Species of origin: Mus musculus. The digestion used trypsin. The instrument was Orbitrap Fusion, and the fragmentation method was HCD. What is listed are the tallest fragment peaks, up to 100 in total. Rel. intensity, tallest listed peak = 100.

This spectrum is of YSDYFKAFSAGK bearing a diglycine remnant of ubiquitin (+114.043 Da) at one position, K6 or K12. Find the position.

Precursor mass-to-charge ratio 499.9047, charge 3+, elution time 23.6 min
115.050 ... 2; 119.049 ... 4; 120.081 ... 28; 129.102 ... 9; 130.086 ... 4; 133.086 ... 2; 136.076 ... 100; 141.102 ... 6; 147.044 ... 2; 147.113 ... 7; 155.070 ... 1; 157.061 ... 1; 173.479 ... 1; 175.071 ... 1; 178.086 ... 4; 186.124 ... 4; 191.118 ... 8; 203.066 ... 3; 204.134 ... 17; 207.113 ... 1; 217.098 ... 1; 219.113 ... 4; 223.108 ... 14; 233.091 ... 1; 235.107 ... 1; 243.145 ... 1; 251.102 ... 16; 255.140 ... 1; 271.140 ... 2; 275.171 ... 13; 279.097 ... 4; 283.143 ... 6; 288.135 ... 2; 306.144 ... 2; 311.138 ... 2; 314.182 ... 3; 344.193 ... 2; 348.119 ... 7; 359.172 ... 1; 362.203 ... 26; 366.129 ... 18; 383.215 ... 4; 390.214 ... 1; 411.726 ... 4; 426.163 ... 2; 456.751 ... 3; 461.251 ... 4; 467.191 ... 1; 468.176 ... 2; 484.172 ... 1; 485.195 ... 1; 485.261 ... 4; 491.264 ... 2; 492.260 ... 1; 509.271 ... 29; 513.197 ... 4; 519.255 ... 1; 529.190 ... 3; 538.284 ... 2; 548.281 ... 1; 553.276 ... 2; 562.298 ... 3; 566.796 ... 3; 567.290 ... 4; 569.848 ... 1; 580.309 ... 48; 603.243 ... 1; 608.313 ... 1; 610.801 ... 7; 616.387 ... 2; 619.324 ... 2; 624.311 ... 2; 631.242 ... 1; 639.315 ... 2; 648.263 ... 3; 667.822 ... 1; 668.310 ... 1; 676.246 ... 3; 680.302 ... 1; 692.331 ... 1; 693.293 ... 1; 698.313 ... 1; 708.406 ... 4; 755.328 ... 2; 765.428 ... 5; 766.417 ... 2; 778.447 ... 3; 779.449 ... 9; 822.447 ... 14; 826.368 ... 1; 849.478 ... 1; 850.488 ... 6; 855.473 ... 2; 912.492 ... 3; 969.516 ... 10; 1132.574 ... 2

The position is K6, as in YSDYFK[GG]AFSAGK. Putting the modification on K6 matches y4+ at 362.203, y5+ at 509.271 and y6+ at 580.309; putting it on K12 does not.

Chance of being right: 99%
Peak labels: 120.08 = imm. F | 129.10 = y1-H2O+ | 130.09 = y1-NH3+ | 136.08 = imm. Y | 147.11 = y1+ | 175.07 = internal SD-CO | 186.12 = y2-H2O+ | 191.12 = internal AF-CO | 203.07 = internal SD | 204.13 = y2+ | 207.11 = internal FS-CO | 217.10 = internal FS-H2O | 219.11 = internal AF | 223.11 = a2+ | 233.09 = b2-H2O+ | 235.11 = internal FS | 251.10 = b2+ | 255.14 = y5++ | 275.17 = y3+ | 279.10 = internal DY | 283.14 = internal YF-CO | 288.14 = internal AFS-H2O | 306.14 = internal AFS | 311.14 = internal YF | 314.18 = internal K[GG]A | 344.19 = y4-H2O+ | 348.12 = b3-H2O+ | 362.20 = y4+ | 366.13 = b3+ | 390.21 = internal FK[GG] | 411.73 = y7++ | 426.16 = internal DYF | 461.25 = internal FK[GG]A | 485.26 = y8++ | 491.26 = y5-H2O+ | 509.27 = y5+ | 513.20 = internal SDYF | 529.19 = b4+ | 548.28 = internal K[GG]AFS | 553.28 = internal YFK[GG] | 562.30 = y6-H2O+ | 566.80 = y9++ | 580.31 = y6+ | 624.31 = y10++ | 667.82 = y11++ | 822.45 = y7+ | 969.52 = y8+ | 1132.57 = y9+